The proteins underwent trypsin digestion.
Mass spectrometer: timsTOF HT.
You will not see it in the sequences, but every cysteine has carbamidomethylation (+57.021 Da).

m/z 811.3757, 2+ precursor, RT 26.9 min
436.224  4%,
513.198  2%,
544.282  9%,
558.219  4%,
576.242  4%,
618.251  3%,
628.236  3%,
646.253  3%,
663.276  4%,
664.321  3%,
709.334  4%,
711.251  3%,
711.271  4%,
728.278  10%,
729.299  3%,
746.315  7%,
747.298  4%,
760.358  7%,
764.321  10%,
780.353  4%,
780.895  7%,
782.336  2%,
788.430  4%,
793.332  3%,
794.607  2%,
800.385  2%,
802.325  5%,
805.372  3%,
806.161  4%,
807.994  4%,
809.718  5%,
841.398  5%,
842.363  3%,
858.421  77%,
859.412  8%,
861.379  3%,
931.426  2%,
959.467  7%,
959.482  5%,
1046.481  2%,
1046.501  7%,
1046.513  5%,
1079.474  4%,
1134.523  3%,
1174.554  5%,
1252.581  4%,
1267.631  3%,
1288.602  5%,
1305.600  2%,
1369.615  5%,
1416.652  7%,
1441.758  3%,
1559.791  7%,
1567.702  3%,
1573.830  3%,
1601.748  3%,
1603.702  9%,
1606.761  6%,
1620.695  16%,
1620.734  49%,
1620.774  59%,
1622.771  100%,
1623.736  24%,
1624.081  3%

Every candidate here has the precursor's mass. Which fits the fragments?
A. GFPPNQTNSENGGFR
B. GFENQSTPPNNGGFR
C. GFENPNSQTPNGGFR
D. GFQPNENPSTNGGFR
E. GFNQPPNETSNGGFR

It's B: GFENQSTPPNNGGFR.

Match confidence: almost certain, 99%
Peaks accounted for:
y4	436.224
b5	576.242
b6-NH3	646.253
b6	663.276
y6	664.321
y13++	709.334
b7-H2O	746.315
b7-NH3	747.298
b7	764.321
y8-NH3	841.398
y8	858.421
b8	861.379
y9	959.467
y10	1046.501
y11	1174.554
y12	1288.602